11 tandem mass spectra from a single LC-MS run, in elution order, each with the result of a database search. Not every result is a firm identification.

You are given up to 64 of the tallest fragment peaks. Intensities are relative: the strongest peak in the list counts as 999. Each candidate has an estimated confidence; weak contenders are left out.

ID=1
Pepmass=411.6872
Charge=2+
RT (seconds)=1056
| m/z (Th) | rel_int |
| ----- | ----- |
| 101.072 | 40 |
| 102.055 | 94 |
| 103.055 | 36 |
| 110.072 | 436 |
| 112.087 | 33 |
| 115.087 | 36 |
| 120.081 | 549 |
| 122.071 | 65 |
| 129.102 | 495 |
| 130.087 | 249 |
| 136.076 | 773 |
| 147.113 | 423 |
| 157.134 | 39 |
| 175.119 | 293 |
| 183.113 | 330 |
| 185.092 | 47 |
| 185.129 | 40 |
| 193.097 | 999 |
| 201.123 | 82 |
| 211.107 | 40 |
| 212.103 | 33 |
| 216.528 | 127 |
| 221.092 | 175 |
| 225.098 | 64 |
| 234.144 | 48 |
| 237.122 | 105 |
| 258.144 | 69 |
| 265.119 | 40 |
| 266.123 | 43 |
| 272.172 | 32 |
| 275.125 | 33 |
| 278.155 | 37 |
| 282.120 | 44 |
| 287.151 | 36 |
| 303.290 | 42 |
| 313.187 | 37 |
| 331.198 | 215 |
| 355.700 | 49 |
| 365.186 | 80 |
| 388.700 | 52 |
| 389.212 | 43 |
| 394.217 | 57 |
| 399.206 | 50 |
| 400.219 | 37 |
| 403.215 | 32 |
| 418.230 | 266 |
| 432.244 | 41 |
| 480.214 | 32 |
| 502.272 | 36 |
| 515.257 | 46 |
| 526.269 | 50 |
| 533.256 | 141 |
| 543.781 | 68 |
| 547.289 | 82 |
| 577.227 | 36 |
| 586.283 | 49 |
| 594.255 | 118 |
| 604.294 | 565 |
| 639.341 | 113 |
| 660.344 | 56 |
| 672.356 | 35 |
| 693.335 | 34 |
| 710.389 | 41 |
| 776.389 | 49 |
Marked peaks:
ion	m/z
y1	147.113
y2	278.155
y3	365.186
y4	480.214
y5	594.255
y6	693.335
y1-H2O	129.102
y1-NH3	130.087
y5-NH3	577.227
b2-H2O	211.107
a1	102.055
a2	201.123
Assignment: EVNDSMK, 0.90
Calculated mass: 821.3589 Da | Explained intensity: 20% | Cleavages seen: 6 of 6 | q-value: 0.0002 | Source protein: Exportin-7 (XPO7, Q9UIA9) | Taxon: Homo sapiens

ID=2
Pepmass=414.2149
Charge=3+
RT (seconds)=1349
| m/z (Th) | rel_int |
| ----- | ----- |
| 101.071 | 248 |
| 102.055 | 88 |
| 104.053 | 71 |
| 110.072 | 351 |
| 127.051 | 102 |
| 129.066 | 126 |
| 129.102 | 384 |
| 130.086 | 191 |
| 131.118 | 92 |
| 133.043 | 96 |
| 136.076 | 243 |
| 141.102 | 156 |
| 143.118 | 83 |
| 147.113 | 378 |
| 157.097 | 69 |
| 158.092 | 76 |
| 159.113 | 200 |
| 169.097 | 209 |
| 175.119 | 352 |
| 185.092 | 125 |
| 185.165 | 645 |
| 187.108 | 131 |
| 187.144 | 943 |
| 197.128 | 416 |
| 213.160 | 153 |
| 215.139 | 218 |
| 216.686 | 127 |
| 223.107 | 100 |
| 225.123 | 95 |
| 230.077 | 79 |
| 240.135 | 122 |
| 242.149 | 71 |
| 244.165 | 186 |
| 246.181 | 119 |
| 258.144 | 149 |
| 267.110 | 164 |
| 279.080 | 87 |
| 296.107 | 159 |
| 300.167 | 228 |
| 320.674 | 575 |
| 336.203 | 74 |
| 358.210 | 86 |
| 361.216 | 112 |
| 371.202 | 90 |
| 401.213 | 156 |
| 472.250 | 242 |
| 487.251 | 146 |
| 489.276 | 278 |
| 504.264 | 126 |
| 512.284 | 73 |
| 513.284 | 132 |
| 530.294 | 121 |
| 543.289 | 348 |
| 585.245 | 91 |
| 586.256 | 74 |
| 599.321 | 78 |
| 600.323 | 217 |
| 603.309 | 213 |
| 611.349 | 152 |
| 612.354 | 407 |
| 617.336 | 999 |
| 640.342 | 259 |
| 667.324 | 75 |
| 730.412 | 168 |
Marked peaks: -
Assignment: none found

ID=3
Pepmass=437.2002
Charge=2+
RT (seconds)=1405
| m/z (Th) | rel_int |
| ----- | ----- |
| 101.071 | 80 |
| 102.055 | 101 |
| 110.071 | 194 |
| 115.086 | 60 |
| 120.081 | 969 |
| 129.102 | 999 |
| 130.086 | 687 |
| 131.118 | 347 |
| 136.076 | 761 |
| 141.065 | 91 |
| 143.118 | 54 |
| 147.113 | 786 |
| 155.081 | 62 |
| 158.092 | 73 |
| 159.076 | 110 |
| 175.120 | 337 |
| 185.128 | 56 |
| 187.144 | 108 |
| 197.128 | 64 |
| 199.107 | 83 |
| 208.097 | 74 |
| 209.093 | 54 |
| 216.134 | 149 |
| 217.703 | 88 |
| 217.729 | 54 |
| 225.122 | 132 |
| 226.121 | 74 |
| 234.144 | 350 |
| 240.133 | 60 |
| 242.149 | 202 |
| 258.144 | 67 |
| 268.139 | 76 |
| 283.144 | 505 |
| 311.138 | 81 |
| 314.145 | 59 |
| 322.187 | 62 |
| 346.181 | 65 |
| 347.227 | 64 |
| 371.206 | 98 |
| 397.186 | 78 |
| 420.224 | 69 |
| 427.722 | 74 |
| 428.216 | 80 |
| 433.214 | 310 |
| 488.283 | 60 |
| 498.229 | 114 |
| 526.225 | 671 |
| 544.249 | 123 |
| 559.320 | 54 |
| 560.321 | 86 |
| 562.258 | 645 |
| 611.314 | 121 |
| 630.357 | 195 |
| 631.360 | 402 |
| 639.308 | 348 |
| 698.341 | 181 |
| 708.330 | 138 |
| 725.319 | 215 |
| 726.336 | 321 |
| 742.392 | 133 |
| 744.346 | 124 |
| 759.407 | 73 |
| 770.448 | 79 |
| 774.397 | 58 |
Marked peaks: -
Assignment: unidentified

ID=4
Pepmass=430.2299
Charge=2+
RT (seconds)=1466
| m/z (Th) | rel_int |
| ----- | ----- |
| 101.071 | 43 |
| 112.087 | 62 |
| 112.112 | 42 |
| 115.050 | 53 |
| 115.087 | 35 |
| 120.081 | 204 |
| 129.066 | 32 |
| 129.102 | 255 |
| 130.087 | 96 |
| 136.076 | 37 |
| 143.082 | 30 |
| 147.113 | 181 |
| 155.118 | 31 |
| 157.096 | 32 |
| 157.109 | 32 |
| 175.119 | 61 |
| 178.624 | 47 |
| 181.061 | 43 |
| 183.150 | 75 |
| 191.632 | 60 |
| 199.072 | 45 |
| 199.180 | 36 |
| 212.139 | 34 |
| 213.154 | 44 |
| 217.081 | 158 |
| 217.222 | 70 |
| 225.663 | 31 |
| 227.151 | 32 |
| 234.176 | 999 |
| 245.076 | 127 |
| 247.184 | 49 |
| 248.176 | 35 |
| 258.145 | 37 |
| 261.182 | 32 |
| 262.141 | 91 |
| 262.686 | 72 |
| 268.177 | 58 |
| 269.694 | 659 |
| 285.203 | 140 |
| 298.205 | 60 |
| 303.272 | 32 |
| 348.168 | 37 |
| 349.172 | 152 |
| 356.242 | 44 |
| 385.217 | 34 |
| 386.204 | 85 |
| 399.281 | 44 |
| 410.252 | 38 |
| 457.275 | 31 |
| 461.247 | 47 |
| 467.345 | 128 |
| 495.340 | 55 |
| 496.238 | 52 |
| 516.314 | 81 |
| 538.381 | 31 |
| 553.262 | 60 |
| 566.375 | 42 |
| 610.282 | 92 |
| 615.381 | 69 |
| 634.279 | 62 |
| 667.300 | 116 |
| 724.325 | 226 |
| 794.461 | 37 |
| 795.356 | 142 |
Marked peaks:
ion	m/z
y1	147.113
y4	516.314
y5	615.381
b2	245.076
y1-H2O	129.102
y1-NH3	130.087
y2-NH3	258.145
y3-H2O	385.217
y3-NH3	386.204
a2	217.081
imm Q	101.071
Assignment: DEVLQQK, 0.90
Calculated mass: 858.4447 Da | Explained intensity: 19% | Cleavages seen: 3 of 6 | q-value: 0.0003 | Source protein: Microtubule-associated protein 1A (MAP1A, P78559) | Taxon: Homo sapiens

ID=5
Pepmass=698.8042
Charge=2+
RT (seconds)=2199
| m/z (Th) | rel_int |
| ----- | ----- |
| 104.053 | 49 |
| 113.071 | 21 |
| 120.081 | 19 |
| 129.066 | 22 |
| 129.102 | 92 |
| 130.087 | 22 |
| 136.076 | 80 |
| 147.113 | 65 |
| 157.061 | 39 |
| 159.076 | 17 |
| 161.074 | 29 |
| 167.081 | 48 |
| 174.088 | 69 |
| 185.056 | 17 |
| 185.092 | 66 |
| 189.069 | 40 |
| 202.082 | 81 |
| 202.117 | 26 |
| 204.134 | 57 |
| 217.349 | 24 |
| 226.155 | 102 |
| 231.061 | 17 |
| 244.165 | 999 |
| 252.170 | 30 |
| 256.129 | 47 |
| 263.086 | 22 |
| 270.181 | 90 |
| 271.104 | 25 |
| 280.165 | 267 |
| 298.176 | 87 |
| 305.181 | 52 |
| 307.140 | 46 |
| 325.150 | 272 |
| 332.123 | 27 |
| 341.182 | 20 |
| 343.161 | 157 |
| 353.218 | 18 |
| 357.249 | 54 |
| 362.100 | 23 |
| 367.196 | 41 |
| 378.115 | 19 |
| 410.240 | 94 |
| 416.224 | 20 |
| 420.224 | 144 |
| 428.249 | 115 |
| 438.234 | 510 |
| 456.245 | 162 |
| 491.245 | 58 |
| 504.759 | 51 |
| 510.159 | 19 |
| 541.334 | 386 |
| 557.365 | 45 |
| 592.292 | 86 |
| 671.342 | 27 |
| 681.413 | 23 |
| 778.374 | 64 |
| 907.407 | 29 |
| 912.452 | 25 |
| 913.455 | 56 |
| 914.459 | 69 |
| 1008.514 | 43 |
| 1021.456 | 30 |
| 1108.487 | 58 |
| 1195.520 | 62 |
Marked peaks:
ion	m/z
y1	147.113
y2	204.134
y3	305.181
y5	491.245
y6	592.292
y7	778.374
y8	907.407
y9	1021.456
y10	1108.487
y11	1195.520
b2	202.082
y1-H2O	129.102
y1-NH3	130.087
b2-NH3	185.056
b3-H2O	271.104
a2	174.088
Assignment: NSSSNEWTGETGK, 0.90
Calculated mass: 1395.5903 Da | Explained intensity: 16% | Cleavages seen: 10 of 12 | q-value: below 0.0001 | Source protein: Rho guanine nucleotide exchange factor TIAM2 (TIAM2, Q8IVF5) | Taxon: Homo sapiens

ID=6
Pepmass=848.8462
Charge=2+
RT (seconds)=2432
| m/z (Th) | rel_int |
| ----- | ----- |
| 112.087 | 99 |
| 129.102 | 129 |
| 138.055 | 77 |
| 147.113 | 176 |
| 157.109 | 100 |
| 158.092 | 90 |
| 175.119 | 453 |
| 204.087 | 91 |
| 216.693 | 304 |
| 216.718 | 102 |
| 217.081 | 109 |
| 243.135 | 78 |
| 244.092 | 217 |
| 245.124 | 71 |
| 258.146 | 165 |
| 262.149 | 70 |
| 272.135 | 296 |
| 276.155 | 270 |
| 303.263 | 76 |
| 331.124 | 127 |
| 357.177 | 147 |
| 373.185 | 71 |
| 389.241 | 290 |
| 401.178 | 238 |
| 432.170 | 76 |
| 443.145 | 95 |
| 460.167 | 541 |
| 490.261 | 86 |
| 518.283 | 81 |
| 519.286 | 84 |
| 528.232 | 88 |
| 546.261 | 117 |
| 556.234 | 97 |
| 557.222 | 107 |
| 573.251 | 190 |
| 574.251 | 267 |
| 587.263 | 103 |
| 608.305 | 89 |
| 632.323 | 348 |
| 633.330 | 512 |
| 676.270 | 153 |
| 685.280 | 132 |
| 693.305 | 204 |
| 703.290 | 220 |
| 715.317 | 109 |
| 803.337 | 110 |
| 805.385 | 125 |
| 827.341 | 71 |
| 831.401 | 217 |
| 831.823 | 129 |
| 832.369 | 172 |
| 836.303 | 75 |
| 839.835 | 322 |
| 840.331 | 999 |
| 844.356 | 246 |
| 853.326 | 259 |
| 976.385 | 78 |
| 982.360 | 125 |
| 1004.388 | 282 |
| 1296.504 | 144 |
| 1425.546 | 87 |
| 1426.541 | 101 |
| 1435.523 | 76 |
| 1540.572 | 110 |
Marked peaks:
ion	m/z
y1	175.119
y2	262.149
y6	693.305
y7	853.326
y8	982.360
y10	1296.504
y11	1425.546
y12	1540.572
b2	272.135
b3	401.178
b4	587.263
b5	715.317
b6	844.356
b7	1004.388
b11	1435.523
y1-H2O	157.109
y1-NH3	158.092
y2-NH3	245.124
y6-NH3	676.270
y7-NH3	836.303
b6-NH3	827.341
a3	373.185
a7	976.385
p-H2O++	839.835
p-NH3++	840.331
imm R-NH3	112.087
y11 isotope	1426.541
Assignment: RDEWQEC(+57.02)PC(+57.02)SSSR, 0.99
Calculated mass: 1695.6730 Da | Explained intensity: 45% | Cleavages seen: 9 of 12 | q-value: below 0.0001 | Source protein: Kelch repeat and BTB domain-containing protein 11 (KBTBD11, O94819) | Taxon: Homo sapiens

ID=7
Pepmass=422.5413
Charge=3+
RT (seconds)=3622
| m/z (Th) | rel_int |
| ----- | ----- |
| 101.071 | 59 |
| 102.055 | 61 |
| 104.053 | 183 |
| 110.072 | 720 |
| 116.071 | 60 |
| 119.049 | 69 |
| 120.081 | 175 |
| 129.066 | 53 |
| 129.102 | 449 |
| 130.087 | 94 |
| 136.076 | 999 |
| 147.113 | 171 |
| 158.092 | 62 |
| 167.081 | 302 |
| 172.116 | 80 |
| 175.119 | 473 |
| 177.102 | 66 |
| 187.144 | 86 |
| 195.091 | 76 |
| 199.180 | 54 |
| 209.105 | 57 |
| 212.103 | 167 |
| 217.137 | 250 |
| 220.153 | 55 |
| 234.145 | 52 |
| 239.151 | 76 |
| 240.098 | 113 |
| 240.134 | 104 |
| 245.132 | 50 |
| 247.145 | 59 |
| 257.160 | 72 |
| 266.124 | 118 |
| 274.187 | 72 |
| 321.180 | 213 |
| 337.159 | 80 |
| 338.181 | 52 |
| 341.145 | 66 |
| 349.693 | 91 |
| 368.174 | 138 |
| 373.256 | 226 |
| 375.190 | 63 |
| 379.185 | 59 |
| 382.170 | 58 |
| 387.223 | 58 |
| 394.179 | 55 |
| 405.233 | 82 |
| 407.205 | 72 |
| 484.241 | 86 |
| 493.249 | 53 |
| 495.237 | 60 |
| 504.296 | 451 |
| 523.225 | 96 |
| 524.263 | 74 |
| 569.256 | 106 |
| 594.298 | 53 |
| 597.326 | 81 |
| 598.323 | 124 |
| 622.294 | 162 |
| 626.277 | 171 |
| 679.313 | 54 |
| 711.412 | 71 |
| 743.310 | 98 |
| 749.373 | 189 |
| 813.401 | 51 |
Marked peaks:
ion	m/z
y1	175.119
y2	338.181
y3	524.263
y5	749.373
y5++	375.190
y1-NH3	158.092
a1	102.055
imm Q	101.071
imm M	104.053
imm Y	136.076
Assignment: EMQKPQWYR, 0.55

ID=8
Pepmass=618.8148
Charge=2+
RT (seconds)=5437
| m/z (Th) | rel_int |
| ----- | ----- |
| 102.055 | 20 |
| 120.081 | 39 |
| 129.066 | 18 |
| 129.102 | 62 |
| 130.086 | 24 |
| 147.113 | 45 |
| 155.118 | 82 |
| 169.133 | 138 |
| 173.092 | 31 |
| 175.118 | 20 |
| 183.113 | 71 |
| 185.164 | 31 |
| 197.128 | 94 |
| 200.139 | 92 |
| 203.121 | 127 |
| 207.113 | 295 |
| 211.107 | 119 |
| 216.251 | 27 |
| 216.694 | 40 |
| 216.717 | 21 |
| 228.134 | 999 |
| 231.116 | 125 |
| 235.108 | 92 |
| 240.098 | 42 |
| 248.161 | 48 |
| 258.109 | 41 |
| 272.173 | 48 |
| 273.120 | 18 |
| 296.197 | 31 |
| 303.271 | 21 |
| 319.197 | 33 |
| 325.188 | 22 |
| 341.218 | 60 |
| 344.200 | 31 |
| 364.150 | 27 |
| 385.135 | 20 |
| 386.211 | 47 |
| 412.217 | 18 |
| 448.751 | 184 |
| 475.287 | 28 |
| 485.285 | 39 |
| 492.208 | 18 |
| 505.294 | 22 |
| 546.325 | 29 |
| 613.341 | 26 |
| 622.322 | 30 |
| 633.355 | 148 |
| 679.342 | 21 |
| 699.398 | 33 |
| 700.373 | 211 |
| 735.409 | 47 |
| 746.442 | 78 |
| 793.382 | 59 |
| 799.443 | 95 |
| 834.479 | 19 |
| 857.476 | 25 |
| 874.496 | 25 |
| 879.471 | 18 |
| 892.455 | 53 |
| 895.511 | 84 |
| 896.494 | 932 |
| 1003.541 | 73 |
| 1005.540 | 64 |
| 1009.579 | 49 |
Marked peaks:
ion	m/z
y1	147.113
y2	248.161
y5	622.322
y6	735.409
y7	834.479
y1-H2O	129.102
y1-NH3	130.086
b4-H2O	385.135
a1	102.055
a2	173.092
Assignment: EASDVLC(+57.02)TITK, 0.90
Calculated mass: 1235.6068 Da | Explained intensity: 6% | Cleavages seen: 5 of 10 | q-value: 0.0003 | Source protein: Ribosomal protein S6 kinase alpha-2 (RPS6KA2, Q15349) | Taxon: Homo sapiens
Probable co-eluting peptide: LNIPVSQVNPR, 2+, precursor 618.86. Ions: y1 175.118, b2 228.134, y2 272.173, b3 341.218, y4 485.285, y5 613.341, y6 700.373, y7 799.443, y8 896.494, y9 1009.579

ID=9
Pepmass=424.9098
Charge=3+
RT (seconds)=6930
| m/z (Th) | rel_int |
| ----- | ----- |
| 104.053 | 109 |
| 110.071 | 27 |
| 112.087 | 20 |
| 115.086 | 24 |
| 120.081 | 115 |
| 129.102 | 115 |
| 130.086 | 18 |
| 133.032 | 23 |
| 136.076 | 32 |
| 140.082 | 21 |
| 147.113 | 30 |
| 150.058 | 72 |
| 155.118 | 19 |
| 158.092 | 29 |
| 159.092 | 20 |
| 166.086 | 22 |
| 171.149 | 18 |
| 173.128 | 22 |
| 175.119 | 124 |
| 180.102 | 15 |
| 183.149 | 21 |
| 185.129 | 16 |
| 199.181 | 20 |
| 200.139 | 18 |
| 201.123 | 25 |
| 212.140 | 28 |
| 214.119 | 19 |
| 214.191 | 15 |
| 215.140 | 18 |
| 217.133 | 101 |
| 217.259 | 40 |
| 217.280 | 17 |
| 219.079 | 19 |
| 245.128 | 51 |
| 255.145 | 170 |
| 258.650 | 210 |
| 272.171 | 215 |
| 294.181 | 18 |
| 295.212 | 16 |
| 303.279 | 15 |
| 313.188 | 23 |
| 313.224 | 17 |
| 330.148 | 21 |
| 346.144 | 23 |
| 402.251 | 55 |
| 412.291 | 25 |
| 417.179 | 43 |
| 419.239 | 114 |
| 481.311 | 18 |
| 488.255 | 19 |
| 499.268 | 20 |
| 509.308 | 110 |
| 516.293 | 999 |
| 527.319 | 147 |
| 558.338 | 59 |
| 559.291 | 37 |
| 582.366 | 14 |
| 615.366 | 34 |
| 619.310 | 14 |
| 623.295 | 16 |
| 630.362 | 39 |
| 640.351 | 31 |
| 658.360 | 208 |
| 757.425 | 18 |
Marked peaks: -
Assignment: unidentified

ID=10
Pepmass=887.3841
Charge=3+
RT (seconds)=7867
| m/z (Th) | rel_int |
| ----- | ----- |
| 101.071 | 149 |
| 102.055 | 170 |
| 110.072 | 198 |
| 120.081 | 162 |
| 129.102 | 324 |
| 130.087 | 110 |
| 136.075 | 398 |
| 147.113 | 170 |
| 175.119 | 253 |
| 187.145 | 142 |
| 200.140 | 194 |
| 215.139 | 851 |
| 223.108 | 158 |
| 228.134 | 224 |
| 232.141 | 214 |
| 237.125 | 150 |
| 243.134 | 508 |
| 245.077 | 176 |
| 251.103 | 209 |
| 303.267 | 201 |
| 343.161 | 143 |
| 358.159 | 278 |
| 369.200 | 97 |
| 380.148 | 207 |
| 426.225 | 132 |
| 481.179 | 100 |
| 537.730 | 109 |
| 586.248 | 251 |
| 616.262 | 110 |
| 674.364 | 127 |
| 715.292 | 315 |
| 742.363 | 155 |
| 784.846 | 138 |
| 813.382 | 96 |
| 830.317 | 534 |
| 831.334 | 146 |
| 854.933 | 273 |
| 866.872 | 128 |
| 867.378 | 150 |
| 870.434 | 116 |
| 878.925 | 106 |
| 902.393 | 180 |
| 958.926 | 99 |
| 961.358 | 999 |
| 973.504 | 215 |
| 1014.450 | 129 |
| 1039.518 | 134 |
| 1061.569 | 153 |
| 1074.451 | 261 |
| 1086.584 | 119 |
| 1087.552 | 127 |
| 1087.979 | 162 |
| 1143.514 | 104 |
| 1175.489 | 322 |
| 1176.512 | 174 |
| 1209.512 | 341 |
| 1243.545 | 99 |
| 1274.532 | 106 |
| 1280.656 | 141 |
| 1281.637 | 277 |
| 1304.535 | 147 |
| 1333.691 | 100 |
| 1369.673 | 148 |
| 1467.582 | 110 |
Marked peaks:
ion	m/z
y1	175.119
y2	232.141
y3	369.200
y4	426.225
y5	586.248
y6	715.292
y7	830.317
y8	961.358
y8++	481.179
y9	1074.451
y9++	537.730
y10	1175.489
y11	1304.535
y12	1467.582
y14++	866.872
y15++	902.393
y16++	958.926
y20++	1209.512
b2	243.134
b3	358.159
y17-NH3++	1014.450
b10-NH3	1176.512
b13-H2O++	784.846
a2	215.139
internal ED	245.077
imm Q	101.071
imm E	102.055
imm H	110.072
imm Y	136.075
y14++ isotope	867.378
Assignment: LEDEEQLAHQYETIMDEC(+57.02)GHGR, 0.99
Calculated mass: 2659.1279 Da | Explained intensity: 59% | Cleavages seen: 17 of 21 | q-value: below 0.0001 | Source protein: Synaptic vesicle glycoprotein 2B (SV2B, Q7L1I2) | Taxon: Homo sapiens

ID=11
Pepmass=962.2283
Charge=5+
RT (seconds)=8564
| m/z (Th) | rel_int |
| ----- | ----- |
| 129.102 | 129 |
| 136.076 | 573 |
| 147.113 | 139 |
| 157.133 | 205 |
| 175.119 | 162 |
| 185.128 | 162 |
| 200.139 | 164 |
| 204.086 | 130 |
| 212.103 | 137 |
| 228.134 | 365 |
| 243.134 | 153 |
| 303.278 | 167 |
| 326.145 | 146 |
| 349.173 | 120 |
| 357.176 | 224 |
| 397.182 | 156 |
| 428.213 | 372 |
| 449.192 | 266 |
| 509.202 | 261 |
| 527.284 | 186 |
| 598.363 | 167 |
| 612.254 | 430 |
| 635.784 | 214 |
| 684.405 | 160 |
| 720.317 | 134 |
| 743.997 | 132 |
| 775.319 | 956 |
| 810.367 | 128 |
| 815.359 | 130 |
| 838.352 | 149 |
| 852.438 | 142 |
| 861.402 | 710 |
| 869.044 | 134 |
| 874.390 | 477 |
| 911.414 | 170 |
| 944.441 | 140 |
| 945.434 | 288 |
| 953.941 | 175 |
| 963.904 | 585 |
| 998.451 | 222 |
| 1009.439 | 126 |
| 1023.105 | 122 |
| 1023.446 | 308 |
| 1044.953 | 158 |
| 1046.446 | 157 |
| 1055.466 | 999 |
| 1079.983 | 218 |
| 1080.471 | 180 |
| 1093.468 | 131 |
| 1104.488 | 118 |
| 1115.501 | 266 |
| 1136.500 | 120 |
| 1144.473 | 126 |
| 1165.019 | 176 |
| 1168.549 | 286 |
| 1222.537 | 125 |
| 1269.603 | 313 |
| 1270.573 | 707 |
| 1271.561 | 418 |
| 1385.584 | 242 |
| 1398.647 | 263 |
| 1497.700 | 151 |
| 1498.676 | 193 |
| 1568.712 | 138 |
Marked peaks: -
Assignment: unidentified

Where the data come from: The origin of the sample is Homo sapiens. The sample: material: brain tissue; clinical group: idiopathic Parkinson's disease. Cleaved with trypsin. Precursors were fragmented using HCD; instrument: Q Exactive HF.